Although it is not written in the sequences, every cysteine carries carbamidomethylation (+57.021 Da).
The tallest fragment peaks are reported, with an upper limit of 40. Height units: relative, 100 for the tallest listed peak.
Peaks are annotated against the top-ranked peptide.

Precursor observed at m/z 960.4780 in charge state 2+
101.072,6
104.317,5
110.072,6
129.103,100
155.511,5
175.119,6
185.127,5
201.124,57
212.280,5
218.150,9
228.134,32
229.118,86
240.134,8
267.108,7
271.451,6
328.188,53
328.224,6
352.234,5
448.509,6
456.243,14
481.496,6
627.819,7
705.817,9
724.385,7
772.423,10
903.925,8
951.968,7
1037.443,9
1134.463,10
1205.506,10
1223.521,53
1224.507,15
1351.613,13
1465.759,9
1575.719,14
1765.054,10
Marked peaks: immonium Q = 101.072, y1-H2O = 129.103, a2 = 201.124, y2 = 218.150, internal VQ = 228.134, b2 = 229.118, b3 = 328.188, b4 = 456.243, parent-NH3++ = 951.968, y11-H2O = 1205.506, y11 = 1223.521, y12 = 1351.613, y14-NH3 = 1575.719
Putative peptide: DLVQLKGESCEEGEKAK
How sure: fairly confident, 90%
Modifications: only the fixed ones
Backbone bonds with an ion: 6 of 16
From protein: Putative peptidase (ygeY, A0A0B7GUD4)
Protein positions: 26-42
Observed mass: 1918.941 Da

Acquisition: Sample details: material: cell pellet. Protease: trypsin. Analysis was carried out on Q Exactive.